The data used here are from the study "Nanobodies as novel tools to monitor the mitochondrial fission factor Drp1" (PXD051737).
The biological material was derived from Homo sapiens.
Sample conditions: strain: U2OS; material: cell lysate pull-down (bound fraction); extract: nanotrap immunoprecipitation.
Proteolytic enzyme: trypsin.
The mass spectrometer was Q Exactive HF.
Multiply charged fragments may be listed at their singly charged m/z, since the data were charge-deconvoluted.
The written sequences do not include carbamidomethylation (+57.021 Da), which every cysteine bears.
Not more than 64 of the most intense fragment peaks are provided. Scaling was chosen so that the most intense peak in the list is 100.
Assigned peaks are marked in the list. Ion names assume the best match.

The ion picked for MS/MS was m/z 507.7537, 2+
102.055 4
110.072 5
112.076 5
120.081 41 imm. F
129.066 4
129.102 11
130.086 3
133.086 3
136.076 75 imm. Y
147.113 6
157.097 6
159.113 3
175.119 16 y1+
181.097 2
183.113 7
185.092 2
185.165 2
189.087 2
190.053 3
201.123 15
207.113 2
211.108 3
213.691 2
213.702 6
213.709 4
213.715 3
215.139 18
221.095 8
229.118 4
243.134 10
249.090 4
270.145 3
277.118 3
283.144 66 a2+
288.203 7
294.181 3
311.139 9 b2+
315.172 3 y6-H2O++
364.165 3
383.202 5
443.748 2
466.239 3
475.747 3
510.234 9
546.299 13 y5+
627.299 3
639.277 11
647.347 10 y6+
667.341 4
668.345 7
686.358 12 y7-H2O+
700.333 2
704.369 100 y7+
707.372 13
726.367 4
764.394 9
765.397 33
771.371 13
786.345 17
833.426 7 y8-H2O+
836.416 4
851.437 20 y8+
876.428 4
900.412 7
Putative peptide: YFGTGSVQR (confidence 99%)
Modified residues: none
Monoisotopic mass: 1013.4930 Da
Precursor error: -0.2 ppm
Share of listed intensity explained: 54%
Bonds covered: 5 of 8
Taxon: Homo sapiens
Observed mass: 1013.493 Da
Peptide ends: one end was not made by the enzyme